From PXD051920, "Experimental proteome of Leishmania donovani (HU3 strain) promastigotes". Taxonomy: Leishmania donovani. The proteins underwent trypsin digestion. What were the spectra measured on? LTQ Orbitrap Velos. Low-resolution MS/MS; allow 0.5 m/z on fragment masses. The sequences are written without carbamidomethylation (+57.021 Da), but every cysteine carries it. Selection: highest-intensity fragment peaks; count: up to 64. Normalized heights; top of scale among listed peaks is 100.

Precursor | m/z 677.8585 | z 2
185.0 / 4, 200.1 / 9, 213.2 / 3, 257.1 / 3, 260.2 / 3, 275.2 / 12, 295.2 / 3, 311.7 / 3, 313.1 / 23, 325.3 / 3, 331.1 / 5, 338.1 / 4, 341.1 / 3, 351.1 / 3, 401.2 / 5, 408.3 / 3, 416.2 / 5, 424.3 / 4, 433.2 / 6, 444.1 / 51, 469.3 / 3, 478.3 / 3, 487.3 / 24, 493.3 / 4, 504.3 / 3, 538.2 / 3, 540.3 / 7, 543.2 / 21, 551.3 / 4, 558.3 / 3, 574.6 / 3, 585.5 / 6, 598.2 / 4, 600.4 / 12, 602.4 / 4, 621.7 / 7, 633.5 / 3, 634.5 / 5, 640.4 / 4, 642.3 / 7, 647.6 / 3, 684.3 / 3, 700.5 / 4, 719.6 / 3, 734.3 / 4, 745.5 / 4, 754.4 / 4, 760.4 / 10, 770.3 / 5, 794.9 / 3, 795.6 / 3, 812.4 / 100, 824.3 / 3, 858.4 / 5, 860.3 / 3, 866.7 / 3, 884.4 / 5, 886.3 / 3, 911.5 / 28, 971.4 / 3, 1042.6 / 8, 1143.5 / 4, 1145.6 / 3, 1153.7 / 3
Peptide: [Acetyl]-AAQMVPIDPDKK, probability 0.99
Formula: C59H99N15O19S
Theoretical neutral mass: 1353.6962 Da
Error: +4.6 ppm
Backbone bonds with an ion: 8 of 11
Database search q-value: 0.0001
Source protein: Domain found in IF2B/IF5 family protein (CGC20_2380, A0A3Q8IE42)
Position in protein: 2-13
Species: Leishmania donovani
Precursor neutral mass: 1353.702 Da
Order taken from the database: A1-A2, P9-D10
Interpreted peaks: 185.0 b2; 257.1 y2-H2O; 275.2 y2; 295.2 b3-H2O; 313.1 b3; 416.2 a4; 444.1 b4; 469.3 y4-H2O; 487.3 y4; 543.2 b5; 602.4 y5; 640.4 b6; 812.4 y7; 911.5 y8; 1042.6 y9; 1153.7 y10-NH3